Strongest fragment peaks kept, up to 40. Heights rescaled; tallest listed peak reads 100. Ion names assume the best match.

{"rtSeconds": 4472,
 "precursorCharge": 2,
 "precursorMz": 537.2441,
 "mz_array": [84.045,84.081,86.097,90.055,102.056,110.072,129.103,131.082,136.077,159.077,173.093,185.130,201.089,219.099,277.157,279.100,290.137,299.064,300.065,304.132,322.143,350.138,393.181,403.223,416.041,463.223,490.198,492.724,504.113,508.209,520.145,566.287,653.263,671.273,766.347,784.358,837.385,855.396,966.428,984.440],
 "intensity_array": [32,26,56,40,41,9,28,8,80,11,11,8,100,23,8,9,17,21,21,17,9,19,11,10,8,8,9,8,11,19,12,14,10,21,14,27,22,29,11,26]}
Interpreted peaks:
  90.055 y1
  219.099 y2
  290.137 y3
  403.223 y4
  566.287 y5
  159.077 b2
  322.143 b3
  393.181 b4
  508.209 b5
  671.273 b6
  784.358 b7
  855.396 b8
  984.440 b9
  201.089 y2-H2O
  304.132 b3-H2O
  490.198 b5-H2O
  653.263 b6-H2O
  766.347 b7-H2O
  837.385 b8-H2O
  966.428 b9-H2O
  131.082 a2
  185.130 int. LA
  277.157 int. YL
  279.100 int. DY
  350.138 int. YAD
  463.223 int. ADYL
  84.045 imm. E-H2O
  86.097 imm. L/I
  102.056 imm. E
  136.077 imm. Y
Candidate peptides: {"GTYADYLAEA": 0.99}
Modifications: none
Monoisotopic mass: 1072.4713 Da
Precursor mass error: +2.2 ppm
Share of listed intensity explained: 82%
Cleavages seen: 8 of 9
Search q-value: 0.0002
Source protein: COP9 signalosome complex subunit 7a (COPS7A, Q9UBW8)
Protein positions: 73-82

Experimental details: organism=Homo sapiens. Keep in mind that nobody digested this sample with a protease before measuring it. For these measurements the instrument was Orbitrap Fusion and fragmentation was done by HCD.